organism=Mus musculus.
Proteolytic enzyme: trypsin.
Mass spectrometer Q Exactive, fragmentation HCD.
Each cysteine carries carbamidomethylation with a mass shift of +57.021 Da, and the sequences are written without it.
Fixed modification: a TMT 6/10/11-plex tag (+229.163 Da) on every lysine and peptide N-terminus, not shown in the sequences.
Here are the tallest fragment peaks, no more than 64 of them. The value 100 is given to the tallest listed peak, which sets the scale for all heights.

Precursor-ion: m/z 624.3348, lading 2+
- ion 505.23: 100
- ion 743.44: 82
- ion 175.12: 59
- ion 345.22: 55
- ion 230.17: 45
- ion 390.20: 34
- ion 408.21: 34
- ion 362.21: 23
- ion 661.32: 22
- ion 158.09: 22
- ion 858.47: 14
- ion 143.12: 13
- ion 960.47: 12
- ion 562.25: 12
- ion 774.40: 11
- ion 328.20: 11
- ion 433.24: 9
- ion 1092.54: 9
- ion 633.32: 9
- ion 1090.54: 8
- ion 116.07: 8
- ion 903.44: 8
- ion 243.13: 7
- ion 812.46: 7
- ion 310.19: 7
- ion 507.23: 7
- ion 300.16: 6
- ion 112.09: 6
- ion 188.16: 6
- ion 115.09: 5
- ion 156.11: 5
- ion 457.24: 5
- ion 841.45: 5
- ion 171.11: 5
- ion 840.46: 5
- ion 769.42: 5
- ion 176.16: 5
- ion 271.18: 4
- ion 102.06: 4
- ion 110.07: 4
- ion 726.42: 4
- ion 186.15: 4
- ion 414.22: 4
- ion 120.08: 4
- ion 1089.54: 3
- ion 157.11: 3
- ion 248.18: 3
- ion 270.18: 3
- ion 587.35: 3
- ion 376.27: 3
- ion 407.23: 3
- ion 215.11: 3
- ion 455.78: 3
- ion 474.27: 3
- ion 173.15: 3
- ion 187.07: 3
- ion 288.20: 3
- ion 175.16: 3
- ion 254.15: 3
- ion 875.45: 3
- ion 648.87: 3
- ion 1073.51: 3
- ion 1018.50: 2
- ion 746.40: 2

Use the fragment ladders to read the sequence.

Converting the precursor at m/z 624.3348 (2+) to neutral mass gives 1246.655 Da.

Reading from the C-terminal end, the y series starts at water plus a proton (19.018):
y1 175.12: +156.10 = R
y2 288.20: +113.08 = L/I
y3 345.22: +57.02 = G
y4 474.27: +129.05 = E
y5 587.35: +113.08 = L/I
y? 743.44: +156.09 = a mass that would fit R, or G + V
y? 858.47: +115.03 = a gap consistent with D
Difference between MH+ and the last y ion: 389.19 = C(+57.02) with the terminal +229.16

b series, N-terminal end first, starting from the mass of a proton (1.007):
b1 390.20: +389.19 = C(+57.02) with the terminal +229.16
b2 505.23: +115.03 = a gap consistent with D
b3 562.25: +57.02 = G
b4 661.32: +99.07 = V
b5 774.40: +113.08 = L/I
b6 903.44: +129.04 = E
b7 960.47: +57.03 = G
Last b ion to MH+ minus water: 269.18 = a mass that would fit L/I + R

Together the steps give C[gap 115.03]GVLEGLR, with each open stretch written as its mass. Leu and Ile weigh the same, so both are written L.

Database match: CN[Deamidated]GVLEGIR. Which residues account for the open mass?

N[Deamidated] accounts for the 115.03 gap (calc. 115.027).
Total: 1246.654 Da calculated, 1246.655 Da from the precursor.

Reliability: 99%
Assigned peaks: 175.12 y1; 288.20 y2; 345.22 y3; 474.27 y4; 587.35 y5; 743.44 y7; 858.47 y8; 390.20 b1; 505.23 b2; 562.25 b3; 661.32 b4; 774.40 b5; 903.44 b6; 960.47 b7; 157.11 y1-H2O; 158.09 y1-NH3; 271.18 y2-NH3; 328.20 y3-NH3; 457.24 y4-NH3; 726.42 y7-NH3; 840.46 y8-H2O; 841.45 y8-NH3; 362.21 a1; 633.32 a4; 875.45 a6; 143.12 int(GI-CO); 171.11 int(GI); 187.07 int(EG); 243.13 int(LE); 270.18 int(GVL); 300.16 int(LEG); 102.06 immonium E; 112.09 immonium R-NH3; 230.17 whole tag